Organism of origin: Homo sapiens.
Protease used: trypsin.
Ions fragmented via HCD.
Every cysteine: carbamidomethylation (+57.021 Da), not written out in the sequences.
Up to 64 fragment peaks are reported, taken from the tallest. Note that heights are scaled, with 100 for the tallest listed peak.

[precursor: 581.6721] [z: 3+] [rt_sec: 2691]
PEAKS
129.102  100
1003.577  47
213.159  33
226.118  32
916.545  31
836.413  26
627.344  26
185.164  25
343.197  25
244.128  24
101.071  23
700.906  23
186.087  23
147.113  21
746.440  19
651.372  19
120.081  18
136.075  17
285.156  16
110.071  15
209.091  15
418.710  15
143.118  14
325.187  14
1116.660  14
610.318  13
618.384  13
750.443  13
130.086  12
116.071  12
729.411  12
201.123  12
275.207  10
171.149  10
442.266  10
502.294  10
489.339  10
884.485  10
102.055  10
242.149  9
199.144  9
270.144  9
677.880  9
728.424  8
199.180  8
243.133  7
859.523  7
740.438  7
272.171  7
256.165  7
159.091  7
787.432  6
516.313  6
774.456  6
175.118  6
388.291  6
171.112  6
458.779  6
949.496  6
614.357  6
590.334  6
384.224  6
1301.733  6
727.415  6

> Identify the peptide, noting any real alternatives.
DKVVGQISGLQETLKK
Est. probability: 99%
Close rivals: none in contention

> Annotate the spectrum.
101.07: imm. Q
102.06: imm. E
129.10: y1-H2O+
130.09: y1-NH3+
143.12: GL-CO internal
147.11: y1+
171.11: GL internal
171.15: VV-CO internal
186.09: GQ internal
199.14: VV internal
201.12: IS internal
226.12: b2-H2O+
242.15: QI internal
244.13: b2+
256.17: VVG internal
275.21: y2+
285.16: VGQ internal
325.19: b3-H2O+
343.20: b3+
384.22: VVGQ internal
388.29: y3+
442.27: b4+
458.78: y8++
489.34: y4+
502.29: y9++
610.32: b6-NH3+
618.38: y5+
627.34: b6+
651.37: y12++
700.91: y13++
728.42: y6-H2O+
729.41: y6-NH3+
746.44: y6+
750.44: y14++
859.52: y7+
884.49: b9+
916.55: y8+
1003.58: y9+
1116.66: y10+
1301.73: y12+

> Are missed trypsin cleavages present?
The peptide has 2, after K2 and K15.

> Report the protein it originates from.
Sperm-associated antigen 16 protein (SPAG16, Q8N0X2), residues 249 to 264.

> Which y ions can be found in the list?
y1, y2, y3, y4, y5, y6, y7, y8, y9, y10, y12, y13 and y14.